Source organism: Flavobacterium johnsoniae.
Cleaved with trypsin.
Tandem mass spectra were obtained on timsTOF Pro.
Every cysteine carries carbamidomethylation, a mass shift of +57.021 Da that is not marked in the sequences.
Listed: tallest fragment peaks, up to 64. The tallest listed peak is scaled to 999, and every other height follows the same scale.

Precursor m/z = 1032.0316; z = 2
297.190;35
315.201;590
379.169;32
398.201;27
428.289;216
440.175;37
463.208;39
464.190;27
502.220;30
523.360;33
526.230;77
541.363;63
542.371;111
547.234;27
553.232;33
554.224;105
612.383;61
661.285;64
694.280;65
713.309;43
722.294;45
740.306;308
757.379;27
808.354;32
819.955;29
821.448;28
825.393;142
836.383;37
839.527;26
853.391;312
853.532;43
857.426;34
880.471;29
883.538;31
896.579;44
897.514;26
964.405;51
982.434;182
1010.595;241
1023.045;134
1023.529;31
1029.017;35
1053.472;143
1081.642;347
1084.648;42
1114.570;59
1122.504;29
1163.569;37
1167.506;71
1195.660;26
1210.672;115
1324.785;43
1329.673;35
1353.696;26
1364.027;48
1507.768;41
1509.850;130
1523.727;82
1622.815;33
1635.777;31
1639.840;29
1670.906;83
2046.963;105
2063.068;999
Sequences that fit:
  GGYFEWLEANGNIALLPAK | 50%
  GGYFEWLEANGNLALLPAK | 50%
The sequence fits with Ile and with Leu.
Neutral mass: 2062.049 Da
What each peak is, assuming the first: {"315.20": "y3", "428.29": "y4", "541.36": "y5", "839.53": "y8", "1010.60": "y10", "1081.64": "y11", "1210.67": "y12", "1509.85": "y14", "819.96": "y15(2+)", "554.22": "b5", "740.31": "b6", "853.39": "b7", "982.43": "b8", "1053.47": "b9", "1167.51": "b10", "1635.78": "b15", "297.19": "y3-H2O", "722.29": "b6-H2O", "964.41": "b8-H2O", "526.23": "a5", "825.39": "a7", "1023.05": "precursor-H2O(2+)", "1023.53": "precursor-NH3(2+)", "2063.07": "precursor"}